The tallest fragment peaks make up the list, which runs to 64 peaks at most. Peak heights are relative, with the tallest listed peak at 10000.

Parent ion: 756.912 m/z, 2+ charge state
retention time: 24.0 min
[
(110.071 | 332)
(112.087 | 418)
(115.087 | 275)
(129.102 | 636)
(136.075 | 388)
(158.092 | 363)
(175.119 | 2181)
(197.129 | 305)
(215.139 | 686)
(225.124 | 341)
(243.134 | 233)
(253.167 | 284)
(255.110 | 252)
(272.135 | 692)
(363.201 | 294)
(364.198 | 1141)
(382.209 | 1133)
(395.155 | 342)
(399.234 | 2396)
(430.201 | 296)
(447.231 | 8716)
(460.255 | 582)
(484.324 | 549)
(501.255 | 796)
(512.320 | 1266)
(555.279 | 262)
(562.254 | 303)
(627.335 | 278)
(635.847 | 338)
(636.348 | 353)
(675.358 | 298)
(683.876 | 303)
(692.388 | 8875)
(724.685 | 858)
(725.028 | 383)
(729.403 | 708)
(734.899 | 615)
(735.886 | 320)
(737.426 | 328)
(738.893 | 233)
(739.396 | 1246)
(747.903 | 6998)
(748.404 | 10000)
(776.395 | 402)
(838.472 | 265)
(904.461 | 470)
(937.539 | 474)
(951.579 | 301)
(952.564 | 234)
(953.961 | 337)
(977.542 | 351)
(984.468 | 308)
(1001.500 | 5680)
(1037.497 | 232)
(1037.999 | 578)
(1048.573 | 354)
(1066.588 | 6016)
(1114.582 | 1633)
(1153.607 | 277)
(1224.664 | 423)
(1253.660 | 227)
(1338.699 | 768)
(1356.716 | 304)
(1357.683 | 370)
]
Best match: EIRIPGATLDSANR
Certainty: 99%
Modified residues: none
Formula: C63H109N21O22
Calculated mass: 1511.8056 Da
Bond coverage: 11 of 13
Source protein: Two component transcriptional regulator, winged helix family (Amuc_1728, B2UMJ0)
Organism: Akkermansia muciniphila
Measured neutral mass: 1511.809 Da
Order taken from the database: P5-A7
Annotation: imm. R-NH3 112.087; y1-NH3 158.092; y1 175.119; a2 215.139; b2-H2O 225.124; b2 243.134; y2-NH3 272.135; b3-NH3 382.209; b3 399.234; y4-NH3 430.201; y4 447.231; a4 484.324; y10++ 501.255; b4 512.320; internal PGATLD 555.279; y5 562.254; y12-NH3++ 627.335; y12++ 635.847; y12++ iso1 636.348; y13-NH3++ 683.876; y13++ 692.388; b7 737.426; precursor-H2O++ 747.903; precursor-NH3++ 748.404; y7 776.395; b8 838.472; y10-NH3 984.468; y10 1001.500; b10-H2O 1048.573; b10 1066.588; y11 1114.582; b11 1153.607; b12 1224.664; y12-NH3 1253.660; b13 1338.699

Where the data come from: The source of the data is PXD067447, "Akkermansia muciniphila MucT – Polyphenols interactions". Species: Akkermansia muciniphila ATCC BAA-835. enzyme=trypsin. Mass spectrometer Orbitrap Exploris 480, fragmentation HCD.